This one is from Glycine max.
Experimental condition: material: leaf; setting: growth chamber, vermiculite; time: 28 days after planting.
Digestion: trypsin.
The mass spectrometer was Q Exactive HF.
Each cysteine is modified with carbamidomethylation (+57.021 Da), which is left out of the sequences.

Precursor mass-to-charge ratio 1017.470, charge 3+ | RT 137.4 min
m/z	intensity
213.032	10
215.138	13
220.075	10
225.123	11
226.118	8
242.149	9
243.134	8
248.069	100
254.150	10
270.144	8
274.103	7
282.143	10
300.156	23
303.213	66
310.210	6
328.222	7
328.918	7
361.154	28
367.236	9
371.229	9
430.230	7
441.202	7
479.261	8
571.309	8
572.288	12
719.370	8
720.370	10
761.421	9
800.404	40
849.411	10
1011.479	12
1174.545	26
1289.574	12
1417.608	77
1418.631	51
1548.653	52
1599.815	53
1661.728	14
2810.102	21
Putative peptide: SCISEGAIIEDTLLMGADYYETEADKR - 90%
PTMs: only the fixed ones | Elemental formula: C129H204N32O49S2 | Monoisotopic mass: 3049.3896 Da | Bond coverage: 10 of 26 | Residues whose order the peaks leave open: S1-C2, S4-L13, G16-A17, Y20-E21, T22-D25, K26-R27
Fragment annotation:
internal-TL 215.138
a2 220.075
internal-IE-18 225.123
internal-GAI 242.149
internal-IE 243.134
b2 248.069
internal-SEG 274.103
y2 303.213
internal-TLL-18 310.210
internal-TLL 328.222
b3 361.154
y6 719.370
y8 1011.479
y9 1174.545
y10 1289.574
y12 1417.608
y13 1548.653
y14 1661.728